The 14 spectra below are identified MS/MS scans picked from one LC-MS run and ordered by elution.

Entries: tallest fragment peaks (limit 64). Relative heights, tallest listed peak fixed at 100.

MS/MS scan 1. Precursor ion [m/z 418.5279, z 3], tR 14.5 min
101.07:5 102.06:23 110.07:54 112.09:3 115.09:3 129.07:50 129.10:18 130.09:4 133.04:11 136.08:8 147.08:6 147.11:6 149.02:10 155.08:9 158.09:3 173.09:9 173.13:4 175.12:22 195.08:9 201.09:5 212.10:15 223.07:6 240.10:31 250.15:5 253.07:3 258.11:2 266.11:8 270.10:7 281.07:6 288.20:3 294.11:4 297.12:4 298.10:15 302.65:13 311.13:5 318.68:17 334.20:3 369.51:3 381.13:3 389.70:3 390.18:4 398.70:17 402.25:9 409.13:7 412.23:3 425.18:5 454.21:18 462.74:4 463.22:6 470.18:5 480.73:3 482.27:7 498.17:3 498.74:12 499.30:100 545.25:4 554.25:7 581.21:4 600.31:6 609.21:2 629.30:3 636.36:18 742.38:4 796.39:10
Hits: {"EQAEC(+57.02)HPNIR": "99%"}
Fragment ions: y(1) (175.12) | y(2) (288.20) | y(3) (402.25) | y(4) (499.30) | y(4) 2+ (250.15) | y(5) (636.36) | y(5) 2+ (318.68) | y(6) (796.39) | y(6) 2+ (398.70) | y(7) 2+ (463.22) | y(8) 2+ (498.74) | b(2) (258.11) | y(1)-NH3 (158.09) | y(4)-NH3 (482.27) | y(6)-NH3 2+ (390.18) | y(7)-H2O 2+ (454.21) | y(9)-NH3 2+ (554.25) | b(2)-H2O (240.10) | b(3)-H2O (311.13) | a(1) (102.06) | int AE-CO (173.09) | int AE (201.09) | int PN (212.10) | int C(+57.02)H-CO (270.10) | int C(+57.02)H (298.10) | int AEC(+57.02)H (498.17) | Q immonium (101.07) | H immonium (110.07) | R-NH3 immonium (112.09) | C(cam) immonium (133.04)

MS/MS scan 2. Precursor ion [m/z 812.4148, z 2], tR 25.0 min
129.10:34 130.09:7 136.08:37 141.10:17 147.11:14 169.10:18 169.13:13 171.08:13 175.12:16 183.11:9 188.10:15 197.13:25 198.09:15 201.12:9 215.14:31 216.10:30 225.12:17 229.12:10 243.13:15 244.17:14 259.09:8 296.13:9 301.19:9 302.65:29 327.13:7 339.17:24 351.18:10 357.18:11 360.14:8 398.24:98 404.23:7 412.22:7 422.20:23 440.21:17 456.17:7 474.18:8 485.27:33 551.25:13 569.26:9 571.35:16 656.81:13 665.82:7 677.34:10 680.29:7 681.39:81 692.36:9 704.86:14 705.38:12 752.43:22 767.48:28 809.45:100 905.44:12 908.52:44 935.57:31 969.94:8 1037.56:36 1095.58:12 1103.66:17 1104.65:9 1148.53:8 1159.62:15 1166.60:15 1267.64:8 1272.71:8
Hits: {"ELNTEEVGAPVSPGPK": "99%"}
Fragment ions: y(1) (147.11) | y(2) (244.17) | y(3) (301.19) | y(4) (398.24) | y(5) (485.27) | y(7) (681.39) | y(8) (752.43) | y(9) (809.45) | y(10) (908.52) | y(11) (1037.56) | y(12) (1166.60) | b(2) (243.13) | b(3) (357.18) | y(1)-H2O (129.10) | y(1)-NH3 (130.09) | b(2)-H2O (225.12) | b(3)-H2O (339.17) | b(4)-H2O (440.21) | b(5)-H2O (569.26) | a(2) (215.14) | int AP-CO (141.10) | int AP (169.10) | int PV-CO (169.13) | int NT-CO (188.10) | int PV (197.13) | int NT-H2O (198.09) | int EV-CO (201.12) | int NT (216.10) | int EV (229.12) | int EE (259.09) | int TEE (360.14) | int NTEE (474.18)
Probably co-isolated: ELNEGREDSTKAPAPAPVPVTVR (3+), giving y(1) (175.12) | y(5) (571.35) | y(7) (767.48) | y(9) (935.57) | y(11) (1103.66)

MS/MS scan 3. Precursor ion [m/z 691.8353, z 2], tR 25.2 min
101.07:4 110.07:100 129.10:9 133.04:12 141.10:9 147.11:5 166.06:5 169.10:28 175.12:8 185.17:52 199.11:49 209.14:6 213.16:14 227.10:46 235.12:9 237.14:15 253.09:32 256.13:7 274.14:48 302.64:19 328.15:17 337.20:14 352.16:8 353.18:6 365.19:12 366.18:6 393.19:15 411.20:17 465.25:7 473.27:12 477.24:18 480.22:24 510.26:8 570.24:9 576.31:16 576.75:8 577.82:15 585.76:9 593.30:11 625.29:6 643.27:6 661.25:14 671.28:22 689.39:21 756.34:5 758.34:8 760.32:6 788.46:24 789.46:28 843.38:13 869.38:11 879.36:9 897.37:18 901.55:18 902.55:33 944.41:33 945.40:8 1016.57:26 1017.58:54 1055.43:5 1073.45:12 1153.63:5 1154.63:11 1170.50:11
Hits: {"VIPETSMDVHPAS": "99%"}
Fragment ions: y(3) (274.14) | y(4) (411.20) | y(5) (510.26) | y(6) (625.29) | y(7) (756.34) | y(8) (843.38) | y(9) (944.41) | y(10) (1073.45) | y(11) (1170.50) | y(11) 2+ (585.76) | b(2) (213.16) | y(3)-H2O (256.13) | y(4)-H2O (393.19) | y(10)-H2O (1055.43) | y(11)-H2O 2+ (576.75) | a(2) (185.17) | int PET (328.15) | int DVH (352.16) | int PETSMD (661.25) | H immonium (110.07)
Probably co-isolated: GAVHDIVLVGGSTR (2+), giving y(1) (175.12) | b(4) (365.19) | y(5) (477.24) | b(5) (480.22) | y(6) (576.31) | b(6) (593.30) | y(7) (689.39) | y(8) (788.46) | y(9) (901.55) | y(10) (1016.57) | y(11) (1153.63)

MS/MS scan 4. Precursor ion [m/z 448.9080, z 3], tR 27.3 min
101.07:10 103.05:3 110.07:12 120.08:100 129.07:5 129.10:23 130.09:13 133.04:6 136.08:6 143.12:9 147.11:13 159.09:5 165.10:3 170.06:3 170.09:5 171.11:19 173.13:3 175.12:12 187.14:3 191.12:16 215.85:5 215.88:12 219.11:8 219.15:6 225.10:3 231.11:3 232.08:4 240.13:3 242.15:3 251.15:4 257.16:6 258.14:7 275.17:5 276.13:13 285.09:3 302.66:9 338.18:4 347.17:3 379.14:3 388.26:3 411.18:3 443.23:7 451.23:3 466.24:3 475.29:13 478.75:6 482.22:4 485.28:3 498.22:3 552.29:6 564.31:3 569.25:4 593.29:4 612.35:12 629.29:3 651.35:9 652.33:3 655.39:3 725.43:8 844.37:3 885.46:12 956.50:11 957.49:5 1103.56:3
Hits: {"IGAFAC(+57.02)LHSIQK": "99%"}
Fragment ions: y(1) (147.11) | y(2) (275.17) | y(3) (388.26) | y(4) (475.29) | y(5) (612.35) | y(6) (725.43) | y(7) (885.46) | y(7) 2+ (443.23) | y(8) (956.50) | y(8) 2+ (478.75) | y(9) (1103.56) | y(9) 2+ (552.29) | b(2) (171.11) | b(3) (242.15) | y(1)-H2O (129.10) | y(1)-NH3 (130.09) | y(2)-H2O (257.16) | y(2)-NH3 (258.14) | a(2) (143.12) | int GA (129.07) | int AF-CO (191.12) | int AF (219.11) | int HS (225.10) | int AC(+57.02) (232.08) | int LH (251.15) | int GAF (276.13) | int LHS (338.18) | int GAFA (347.17) | int FAC(+57.02) (379.14) | int C(+57.02)LH (411.18) | int AC(+57.02)LH (482.22) | int C(+57.02)LHS (498.22) | Q immonium (101.07) | H immonium (110.07) | F immonium (120.08) | C(cam) immonium (133.04)

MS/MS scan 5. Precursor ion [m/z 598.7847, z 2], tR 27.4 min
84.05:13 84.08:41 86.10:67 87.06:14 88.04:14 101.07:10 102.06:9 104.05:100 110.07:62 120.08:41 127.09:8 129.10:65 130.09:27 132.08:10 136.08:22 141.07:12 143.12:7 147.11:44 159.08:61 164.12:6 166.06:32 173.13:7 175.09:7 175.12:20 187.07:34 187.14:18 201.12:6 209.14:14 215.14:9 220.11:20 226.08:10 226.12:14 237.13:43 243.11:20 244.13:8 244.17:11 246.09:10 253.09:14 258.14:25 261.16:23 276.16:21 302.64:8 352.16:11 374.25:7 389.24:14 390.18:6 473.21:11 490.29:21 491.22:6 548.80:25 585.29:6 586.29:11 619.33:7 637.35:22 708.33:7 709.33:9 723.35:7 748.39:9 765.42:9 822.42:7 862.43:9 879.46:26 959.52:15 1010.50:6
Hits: {"DAMNQFTIEK": "99%"}
Fragment ions: y(1) (147.11) | y(2) (276.16) | y(3) (389.24) | y(4) (490.29) | y(5) (637.35) | y(6) (765.42) | y(7) (879.46) | y(8) (1010.50) | b(2) (187.07) | y(1)-H2O (129.10) | y(1)-NH3 (130.09) | y(2)-H2O (258.14) | y(6)-NH3 (748.39) | y(7)-NH3 (862.43) | a(1) (88.04) | a(2) (159.08) | int TI-CO (187.14) | int TI (215.14) | int NQ (243.11) | int MN (246.09) | int NQF (390.18) | E-H2O immonium (84.05) | K-NH3 immonium (84.08) | L/I immonium (86.10) | N immonium (87.06) | Q immonium (101.07) | E immonium (102.06) | M immonium (104.05) | F immonium (120.08)

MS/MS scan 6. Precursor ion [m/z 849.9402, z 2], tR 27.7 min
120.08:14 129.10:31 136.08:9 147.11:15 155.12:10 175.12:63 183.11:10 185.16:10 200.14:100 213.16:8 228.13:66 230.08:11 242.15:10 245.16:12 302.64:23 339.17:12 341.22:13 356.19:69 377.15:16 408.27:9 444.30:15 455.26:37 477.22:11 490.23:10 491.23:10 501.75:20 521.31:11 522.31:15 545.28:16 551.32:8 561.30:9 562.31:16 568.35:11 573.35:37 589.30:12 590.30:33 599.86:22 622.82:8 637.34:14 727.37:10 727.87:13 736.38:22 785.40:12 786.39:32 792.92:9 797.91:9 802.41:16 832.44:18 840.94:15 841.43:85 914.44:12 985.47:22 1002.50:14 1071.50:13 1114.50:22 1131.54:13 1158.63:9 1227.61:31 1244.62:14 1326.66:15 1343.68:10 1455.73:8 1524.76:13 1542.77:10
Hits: {"NIQVLEAENDELRR": "99%"}
Fragment ions: y(1) (175.12) | y(3) (444.30) | y(4) (573.35) | y(6) (802.41) | y(8) (1002.50) | y(8) 2+ (501.75) | y(9) (1131.54) | y(10) (1244.62) | y(10) 2+ (622.82) | y(11) (1343.68) | y(12) 2+ (736.38) | y(13) 2+ (792.92) | b(2) (228.13) | b(3) (356.19) | b(4) (455.26) | b(5) (568.35) | b(13) (1524.76) | y(6)-NH3 (785.40) | y(7)-NH3 (914.44) | y(8)-NH3 (985.47) | y(9)-NH3 (1114.50) | y(10)-NH3 (1227.61) | y(11)-NH3 (1326.66) | y(12)-H2O 2+ (727.37) | y(12)-NH3 2+ (727.87) | b(3)-NH3 (339.17) | b(5)-NH3 (551.32) | a(2) (200.14) | p-H2O 2+ (840.94) | p-NH3 2+ (841.43) | int VL-CO (185.16) | int VL (213.16) | int ND (230.08) | int IQ (242.15) | int IQV (341.22)

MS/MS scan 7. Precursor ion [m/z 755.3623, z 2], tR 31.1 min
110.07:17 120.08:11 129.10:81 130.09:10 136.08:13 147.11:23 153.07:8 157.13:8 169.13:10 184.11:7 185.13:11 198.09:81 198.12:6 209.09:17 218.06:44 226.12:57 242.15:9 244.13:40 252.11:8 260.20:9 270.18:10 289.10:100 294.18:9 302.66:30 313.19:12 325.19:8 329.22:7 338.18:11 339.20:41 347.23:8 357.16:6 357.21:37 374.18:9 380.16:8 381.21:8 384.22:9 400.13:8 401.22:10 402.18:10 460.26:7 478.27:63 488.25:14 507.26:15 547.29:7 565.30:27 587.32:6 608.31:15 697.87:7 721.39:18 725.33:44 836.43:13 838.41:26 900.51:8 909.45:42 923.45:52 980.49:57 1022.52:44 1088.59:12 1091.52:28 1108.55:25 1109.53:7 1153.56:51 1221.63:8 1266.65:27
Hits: {"GC(+57.02)ALQAAIC(+57.02)SPSFK": "99%"}
Fragment ions: y(1) (147.11) | y(2) (294.18) | y(3) (381.21) | y(4) (478.27) | y(5) (565.30) | y(6) (725.33) | y(7) (838.41) | y(8) (909.45) | y(9) (980.49) | y(10) (1108.55) | y(11) (1221.63) | b(2) (218.06) | b(3) (289.10) | b(4) (402.18) | y(1)-H2O (129.10) | y(1)-NH3 (130.09) | y(4)-H2O (460.26) | y(5)-H2O (547.29) | y(10)-NH3 (1091.52) | a(4) (374.18) | int ALQ (313.19) | int ALQA (384.22) | F immonium (120.08)

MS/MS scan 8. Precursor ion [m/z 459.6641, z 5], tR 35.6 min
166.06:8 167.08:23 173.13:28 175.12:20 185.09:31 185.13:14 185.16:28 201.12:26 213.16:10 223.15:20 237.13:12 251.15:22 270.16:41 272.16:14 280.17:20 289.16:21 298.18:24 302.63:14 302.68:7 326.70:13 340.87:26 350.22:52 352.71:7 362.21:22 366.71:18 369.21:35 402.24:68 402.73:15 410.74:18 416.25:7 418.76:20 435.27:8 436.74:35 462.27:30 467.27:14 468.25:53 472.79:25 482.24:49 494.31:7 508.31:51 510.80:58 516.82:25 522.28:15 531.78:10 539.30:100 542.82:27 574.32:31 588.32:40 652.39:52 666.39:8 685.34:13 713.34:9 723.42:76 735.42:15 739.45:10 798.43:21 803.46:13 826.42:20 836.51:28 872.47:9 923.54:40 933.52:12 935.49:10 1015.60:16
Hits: {"LVHIDRPLAC(+57.02)VPSLAIHLNR": "99%"}
Fragment ions: y(1) (175.12) | y(2) (289.16) | y(4) (539.30) | y(4) 2+ (270.16) | y(5) (652.39) | y(5) 2+ (326.70) | y(6) (723.42) | y(6) 2+ (362.21) | y(7) (836.51) | y(7) 2+ (418.76) | y(8) (923.54) | y(8) 2+ (462.27) | y(9) 2+ (510.80) | y(9) 3+ (340.87) | b(2) (213.16) | b(3) (350.22) | b(7) 2+ (416.25) | b(8) 2+ (472.79) | b(9) (1015.60) | b(9) 2+ (508.31) | b(10) 2+ (588.32) | a(2) (185.16) | int PS-H2O (167.08) | int SL-CO (173.13) | int PS (185.09) | int LA (185.13) | int SL (201.12) | int HI-CO (223.15) | int VH (237.13) | int HI (251.15) | int SLA (272.16) | int PSL-H2O (280.17) | int PSL (298.18) | int PSLA (369.21) | int LAIH (435.27)

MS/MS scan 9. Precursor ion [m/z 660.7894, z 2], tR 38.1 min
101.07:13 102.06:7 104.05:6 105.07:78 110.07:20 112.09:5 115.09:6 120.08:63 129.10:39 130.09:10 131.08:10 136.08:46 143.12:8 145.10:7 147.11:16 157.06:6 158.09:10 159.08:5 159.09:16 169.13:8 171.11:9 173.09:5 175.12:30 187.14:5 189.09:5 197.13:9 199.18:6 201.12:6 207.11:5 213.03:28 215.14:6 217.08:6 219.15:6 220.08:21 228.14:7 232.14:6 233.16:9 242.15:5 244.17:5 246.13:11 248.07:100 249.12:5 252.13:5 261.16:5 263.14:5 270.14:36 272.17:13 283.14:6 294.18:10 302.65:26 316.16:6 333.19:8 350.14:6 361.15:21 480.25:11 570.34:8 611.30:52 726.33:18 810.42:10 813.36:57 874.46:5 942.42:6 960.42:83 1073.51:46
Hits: {"SC(+57.02)LFSDMFTGR": "99%"}
Fragment ions: y(1) (175.12) | y(2) (232.14) | y(3) (333.19) | y(4) (480.25) | y(5) (611.30) | y(6) (726.33) | y(7) (813.36) | y(8) (960.42) | y(9) (1073.51) | b(2) (248.07) | b(3) (361.15) | y(1)-NH3 (158.09) | y(3)-NH3 (316.16) | y(8)-H2O (942.42) | a(2) (220.08) | int TG-CO (131.08) | int TG (159.08) | int LF-CO (233.16) | int FT (249.12) | int LF (261.16) | int FSD (350.14) | M immonium (104.05) | R-NH3 immonium (112.09) | F immonium (120.08)

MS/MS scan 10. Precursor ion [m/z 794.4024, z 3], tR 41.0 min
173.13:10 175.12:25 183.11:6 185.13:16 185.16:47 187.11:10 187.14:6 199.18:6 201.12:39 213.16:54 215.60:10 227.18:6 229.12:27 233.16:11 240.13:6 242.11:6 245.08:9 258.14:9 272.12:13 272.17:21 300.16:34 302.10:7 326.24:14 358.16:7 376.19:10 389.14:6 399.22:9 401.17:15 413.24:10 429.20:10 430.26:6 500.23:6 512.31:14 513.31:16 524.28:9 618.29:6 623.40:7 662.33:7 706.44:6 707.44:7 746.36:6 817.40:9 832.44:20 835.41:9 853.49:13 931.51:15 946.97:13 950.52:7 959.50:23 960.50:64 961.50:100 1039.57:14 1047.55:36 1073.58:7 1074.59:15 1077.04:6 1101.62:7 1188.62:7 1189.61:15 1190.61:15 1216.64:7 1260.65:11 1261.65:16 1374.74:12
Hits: {"VGDEVIVLC(+57.02)DNGAWTEHLVVR": "90%"}
Fragment ions: y(1) (175.12) | y(5) (623.40) | y(7) (853.49) | y(8) (1039.57) | y(14) 2+ (835.41) | b(3) (272.12) | b(4) (401.17) | b(5) (500.23)

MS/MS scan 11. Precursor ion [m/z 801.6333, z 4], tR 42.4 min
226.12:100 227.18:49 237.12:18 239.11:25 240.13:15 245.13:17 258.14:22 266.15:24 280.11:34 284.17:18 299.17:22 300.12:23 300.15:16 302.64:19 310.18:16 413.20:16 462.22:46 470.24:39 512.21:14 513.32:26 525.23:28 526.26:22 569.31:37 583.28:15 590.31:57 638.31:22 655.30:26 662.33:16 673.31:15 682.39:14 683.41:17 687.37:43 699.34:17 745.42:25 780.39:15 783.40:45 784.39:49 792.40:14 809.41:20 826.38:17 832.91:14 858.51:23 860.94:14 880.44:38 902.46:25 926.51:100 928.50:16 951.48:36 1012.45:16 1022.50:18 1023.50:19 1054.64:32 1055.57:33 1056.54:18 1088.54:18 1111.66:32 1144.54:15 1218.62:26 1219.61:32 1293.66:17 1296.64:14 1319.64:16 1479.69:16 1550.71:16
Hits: {"GMPQPSDITSGPDSGLLAC(+57.02)TYEPFIVGEHK": "90%"}
Fragment ions: y(2) (284.17) | y(4) (470.24) | y(5) (569.31) | y(6) (682.39) | y(8) (926.51) | y(10) (1218.62) | y(11) (1319.64) | y(12) (1479.69) | y(13) (1550.71) | b(8) (826.38) | y(15)-NH3 2+ (880.44) | int SGL-H2O (240.13) | int SGL (258.14) | int PSD (300.12) | int PSDI (413.20) | int PQPSD (525.23) | int PQPSDI (638.31)

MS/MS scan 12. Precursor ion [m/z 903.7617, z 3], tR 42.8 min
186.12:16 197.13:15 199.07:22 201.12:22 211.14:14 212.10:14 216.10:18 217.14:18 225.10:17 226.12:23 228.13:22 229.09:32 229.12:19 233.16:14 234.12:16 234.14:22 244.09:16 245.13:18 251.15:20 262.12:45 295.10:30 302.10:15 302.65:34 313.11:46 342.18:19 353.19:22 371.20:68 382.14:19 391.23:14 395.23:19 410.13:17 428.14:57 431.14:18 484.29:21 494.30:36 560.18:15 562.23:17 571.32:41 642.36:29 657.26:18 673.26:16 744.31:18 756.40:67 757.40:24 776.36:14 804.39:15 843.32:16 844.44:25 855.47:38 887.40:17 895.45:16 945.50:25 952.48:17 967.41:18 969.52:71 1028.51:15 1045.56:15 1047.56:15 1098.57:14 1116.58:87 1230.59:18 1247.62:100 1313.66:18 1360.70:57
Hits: {"ESNDQTDAFNNLLMFNVNASIHSK": "90%"}
Fragment ions: y(2) (234.14) | y(3) (371.20) | y(4) (484.29) | y(5) (571.32) | y(6) (642.36) | y(7) (756.40) | y(8) (855.47) | y(9) (969.52) | y(10) (1116.58) | y(11) (1247.62) | y(12) (1360.70) | y(3)-H2O (353.19) | y(9)-NH3 (952.48) | y(10)-H2O (1098.57) | y(11)-NH3 (1230.59) | b(2)-H2O (199.07) | b(3)-H2O (313.11) | b(4)-H2O (428.14) | b(8)-H2O (843.32) | int SI (201.12) | int DQ-CO (216.10) | int LM-CO (217.14) | int HS (225.10) | int NL (228.13) | int NN (229.09) | int FN-CO (234.12) | int DQ (244.09) | int LM (245.13) | int IH (251.15) | int FN (262.12) | int NNL (342.18)

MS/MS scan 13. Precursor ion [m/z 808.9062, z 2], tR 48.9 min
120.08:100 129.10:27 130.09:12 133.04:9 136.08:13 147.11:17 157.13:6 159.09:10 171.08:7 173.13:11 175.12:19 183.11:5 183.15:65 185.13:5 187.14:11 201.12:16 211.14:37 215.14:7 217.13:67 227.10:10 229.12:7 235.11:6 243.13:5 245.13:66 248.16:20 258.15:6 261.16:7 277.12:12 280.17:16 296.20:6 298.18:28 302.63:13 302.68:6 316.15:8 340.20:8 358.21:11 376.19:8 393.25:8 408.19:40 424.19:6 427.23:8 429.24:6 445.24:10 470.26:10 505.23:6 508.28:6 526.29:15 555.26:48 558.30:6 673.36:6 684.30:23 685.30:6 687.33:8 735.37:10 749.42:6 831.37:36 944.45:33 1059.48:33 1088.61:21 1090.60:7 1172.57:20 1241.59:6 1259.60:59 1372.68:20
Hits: {"FPLSLDLFEFC(+57.02)TK": "99%"}
Fragment ions: y(1) (147.11) | y(2) (248.16) | y(3) (408.19) | y(4) (555.26) | y(5) (684.30) | y(6) (831.37) | y(7) (944.45) | y(8) (1059.48) | y(9) (1172.57) | y(10) (1259.60) | y(11) (1372.68) | y(12) 2+ (735.37) | b(2) (245.13) | b(3) (358.21) | b(4) (445.24) | b(6) (673.36) | y(1)-H2O (129.10) | y(1)-NH3 (130.09) | y(10)-H2O (1241.59) | b(3)-H2O (340.20) | b(4)-H2O (427.23) | a(2) (217.13) | int LS-CO (173.13) | int LS-H2O (183.11) | int PL-CO (183.15) | int LS (201.12) | int PL (211.14) | int LD (229.12) | int LF (261.16) | int FE (277.12) | int PLS-H2O (280.17) | int PLS (298.18) | int SLD (316.15) | int DLF (376.19) | int FEF (424.19) | int LSLD (429.24) | int DLFE (505.23) | int PLSLD (526.29) | F immonium (120.08) | C(cam) immonium (133.04)

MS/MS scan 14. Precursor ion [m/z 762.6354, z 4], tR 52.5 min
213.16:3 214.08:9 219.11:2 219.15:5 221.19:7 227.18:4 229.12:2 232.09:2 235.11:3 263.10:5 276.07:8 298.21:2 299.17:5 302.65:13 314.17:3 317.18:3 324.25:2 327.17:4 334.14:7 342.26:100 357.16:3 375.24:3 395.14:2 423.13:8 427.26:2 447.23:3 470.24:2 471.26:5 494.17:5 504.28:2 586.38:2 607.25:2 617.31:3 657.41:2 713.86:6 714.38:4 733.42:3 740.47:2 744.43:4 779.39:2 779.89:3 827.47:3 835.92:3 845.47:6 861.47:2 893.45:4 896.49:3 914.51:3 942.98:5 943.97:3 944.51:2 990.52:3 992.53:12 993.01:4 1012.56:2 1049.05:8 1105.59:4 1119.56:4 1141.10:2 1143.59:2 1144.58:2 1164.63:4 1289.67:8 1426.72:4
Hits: {"GSSLC(+57.02)DFAILVVDIMHGIEEQTKESIR": "99%"}
Fragment ions: y(3) (375.24) | y(4) (504.28) | y(6) (733.42) | y(7) (861.47) | y(8) (990.52) | y(9) (1119.56) | y(11) (1289.67) | y(12) (1426.72) | y(12) 2+ (713.86) | y(13) 2+ (779.39) | y(14) 2+ (835.92) | y(15) 2+ (893.45) | y(16) 2+ (942.98) | y(17) 2+ (992.53) | y(18) 2+ (1049.05) | y(19) 2+ (1105.59) | y(20) 2+ (1141.10) | b(3) (232.09) | b(3)-H2O (214.08) | b(4)-H2O (327.17) | int AIL (298.21) | int VVD (314.17) | int DFA (334.14) | int C(+57.02)DF (423.13) | int LVVD (427.26) | int DFAI (447.23) | int C(+57.02)DFA (494.17) | y(13) 2+ isotope (779.89)

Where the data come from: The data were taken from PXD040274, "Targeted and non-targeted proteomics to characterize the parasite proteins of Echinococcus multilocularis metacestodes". The sample was sourced from Echinococcus multilocularis. Sample conditions: material: metacestode vesicle tissue; method: nanoLC C18, Q Exactive, data-dependent label-free. Protein digestion was performed with trypsin. Dissociation method: HCD.